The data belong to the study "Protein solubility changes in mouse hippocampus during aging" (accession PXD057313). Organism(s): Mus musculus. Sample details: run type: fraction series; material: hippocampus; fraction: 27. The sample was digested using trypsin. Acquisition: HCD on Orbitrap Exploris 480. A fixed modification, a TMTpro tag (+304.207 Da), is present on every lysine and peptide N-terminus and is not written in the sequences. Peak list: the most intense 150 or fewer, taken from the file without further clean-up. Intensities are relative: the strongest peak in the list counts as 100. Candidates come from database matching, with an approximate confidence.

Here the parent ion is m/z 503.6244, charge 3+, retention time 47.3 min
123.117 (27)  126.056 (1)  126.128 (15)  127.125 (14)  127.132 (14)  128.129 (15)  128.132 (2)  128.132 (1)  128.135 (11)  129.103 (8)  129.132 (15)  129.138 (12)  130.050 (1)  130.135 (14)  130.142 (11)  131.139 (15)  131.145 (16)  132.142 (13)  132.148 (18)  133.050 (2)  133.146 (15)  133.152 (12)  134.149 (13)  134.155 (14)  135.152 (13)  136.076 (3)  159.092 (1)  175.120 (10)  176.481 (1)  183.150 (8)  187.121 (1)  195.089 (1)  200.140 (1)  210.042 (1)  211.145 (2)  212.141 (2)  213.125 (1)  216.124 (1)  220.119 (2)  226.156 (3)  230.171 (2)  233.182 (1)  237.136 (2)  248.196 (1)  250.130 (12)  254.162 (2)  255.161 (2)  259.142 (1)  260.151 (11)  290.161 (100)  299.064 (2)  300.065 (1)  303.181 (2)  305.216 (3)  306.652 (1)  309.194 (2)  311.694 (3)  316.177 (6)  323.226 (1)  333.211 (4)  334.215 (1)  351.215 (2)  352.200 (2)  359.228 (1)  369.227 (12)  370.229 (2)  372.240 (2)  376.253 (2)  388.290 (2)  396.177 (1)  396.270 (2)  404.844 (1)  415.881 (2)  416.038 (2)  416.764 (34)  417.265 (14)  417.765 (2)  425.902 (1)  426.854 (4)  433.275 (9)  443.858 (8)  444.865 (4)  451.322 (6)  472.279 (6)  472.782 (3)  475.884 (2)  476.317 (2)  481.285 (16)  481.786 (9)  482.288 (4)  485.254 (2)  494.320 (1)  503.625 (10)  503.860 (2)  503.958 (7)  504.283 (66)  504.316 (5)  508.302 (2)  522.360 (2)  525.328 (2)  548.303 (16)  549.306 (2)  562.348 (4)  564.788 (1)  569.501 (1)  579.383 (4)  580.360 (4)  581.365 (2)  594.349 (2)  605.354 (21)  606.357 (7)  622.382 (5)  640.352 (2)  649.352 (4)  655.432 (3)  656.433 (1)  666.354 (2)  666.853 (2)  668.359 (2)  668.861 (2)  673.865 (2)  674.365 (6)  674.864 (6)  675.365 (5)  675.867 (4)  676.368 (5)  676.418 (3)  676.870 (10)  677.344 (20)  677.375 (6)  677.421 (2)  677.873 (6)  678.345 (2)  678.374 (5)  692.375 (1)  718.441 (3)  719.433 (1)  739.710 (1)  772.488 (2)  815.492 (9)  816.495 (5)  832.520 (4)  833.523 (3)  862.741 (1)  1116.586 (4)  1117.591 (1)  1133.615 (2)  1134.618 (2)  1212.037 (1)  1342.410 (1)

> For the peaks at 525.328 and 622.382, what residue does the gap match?
The interval measures 97.054 and matches proline (P), residue mass 97.053.

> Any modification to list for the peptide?
No, none to report.

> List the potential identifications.
AGDEPLPRPPR
ID confidence: 99%
Lower-ranked matches: -

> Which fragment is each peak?
126.128 tag reporter
127.125 tag reporter
127.132 tag reporter
128.129 tag reporter
128.132 tag reporter
128.132 tag reporter
128.135 tag reporter
129.132 tag reporter
129.138 tag reporter
130.135 tag reporter
130.142 tag reporter
131.139 tag reporter
131.145 tag reporter
132.142 tag reporter
132.148 tag reporter
133.146 tag reporter
133.152 tag reporter
134.149 tag reporter
134.155 tag reporter
135.152 tag reporter
175.120 y1
254.162 y2-H2O
303.181 y5-NH3++
305.216 whole tag
311.694 y5++
351.215 y3-H2O
352.200 y3-NH3
369.227 y3
370.229 y3 isotope
376.253 b1
416.764 y7++
417.265 y7++ isotope
417.765 y7++ 2nd isotope
433.275 b2
472.279 y8-H2O++
472.782 y8-H2O++ isotope
481.285 y8++
481.786 y8++ isotope
482.288 y8++ 2nd isotope
503.625 parent+++
503.958 parent+++ isotope
508.302 y4-NH3
525.328 y4
548.303 b3
549.306 b3 isotope
605.354 y5-NH3
606.357 y5-NH3 isotope
622.382 y5
649.352 a4
677.344 b4
718.441 y6-NH3
815.492 y7-NH3
816.495 y7-NH3 isotope
832.520 y7
833.523 y7 isotope
1116.586 y10-NH3
1117.591 y10-NH3 isotope
1133.615 y10
1134.618 y10 isotope